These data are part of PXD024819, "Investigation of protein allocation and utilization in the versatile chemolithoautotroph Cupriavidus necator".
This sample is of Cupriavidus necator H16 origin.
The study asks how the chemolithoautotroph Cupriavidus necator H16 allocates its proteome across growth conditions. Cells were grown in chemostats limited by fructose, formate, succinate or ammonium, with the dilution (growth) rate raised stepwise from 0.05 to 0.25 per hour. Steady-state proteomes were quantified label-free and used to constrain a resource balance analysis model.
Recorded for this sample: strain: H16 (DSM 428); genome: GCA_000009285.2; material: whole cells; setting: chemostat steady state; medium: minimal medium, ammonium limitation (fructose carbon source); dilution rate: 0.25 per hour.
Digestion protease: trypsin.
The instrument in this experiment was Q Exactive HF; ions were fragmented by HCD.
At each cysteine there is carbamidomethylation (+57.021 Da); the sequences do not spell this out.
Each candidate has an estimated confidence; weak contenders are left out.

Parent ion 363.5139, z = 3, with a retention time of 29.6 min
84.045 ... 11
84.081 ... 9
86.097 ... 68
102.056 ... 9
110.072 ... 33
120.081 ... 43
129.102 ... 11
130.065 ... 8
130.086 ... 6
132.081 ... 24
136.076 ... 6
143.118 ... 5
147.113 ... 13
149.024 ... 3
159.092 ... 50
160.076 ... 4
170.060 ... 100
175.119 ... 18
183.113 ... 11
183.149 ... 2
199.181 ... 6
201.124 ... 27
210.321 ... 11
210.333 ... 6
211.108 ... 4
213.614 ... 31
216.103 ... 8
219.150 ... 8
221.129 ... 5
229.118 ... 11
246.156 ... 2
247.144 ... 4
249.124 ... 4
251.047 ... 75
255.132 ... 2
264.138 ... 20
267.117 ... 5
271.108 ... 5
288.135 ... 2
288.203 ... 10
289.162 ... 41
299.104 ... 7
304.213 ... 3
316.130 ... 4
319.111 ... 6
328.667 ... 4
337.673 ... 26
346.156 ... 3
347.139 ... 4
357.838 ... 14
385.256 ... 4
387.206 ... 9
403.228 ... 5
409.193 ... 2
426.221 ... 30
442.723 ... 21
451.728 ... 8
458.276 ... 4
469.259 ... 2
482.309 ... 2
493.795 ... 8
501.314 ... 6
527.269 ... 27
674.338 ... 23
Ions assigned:
- 84.045: Imm-E-H2O
- 102.056: Imm-E
- 110.072: Imm-H
- 120.081: Imm-F
- 159.092: Imm-W
- 175.119: y1
- 201.124: EV-CO internal
- 211.108: EV-H2O internal
- 213.614: y4^2
- 219.150: VF-CO internal
- 221.129: FT-CO internal
- 229.118: EV internal
- 247.144: VF internal
- 249.124: FT internal
- 255.132: y5-H2O^2
- 264.138: y5^2
- 288.135: a2
- 289.162: y3
- 316.130: b2
- 328.667: y6-H2O^2
- 337.673: y6^2
- 357.838: precursor-NH3^3
- 387.206: y7^2
- 409.193: y4-NH3
- 426.221: y4
- 442.723: y8-H2O^2
- 451.728: y8^2
- 527.269: y5
- 674.338: y6
Best hit: WEVFTHGGR
Probability correct: 0.99
PTMs: none | Backbone bonds with an ion: 7 of 8 | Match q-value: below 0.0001 | Precursor neutral mass: 1087.520 Da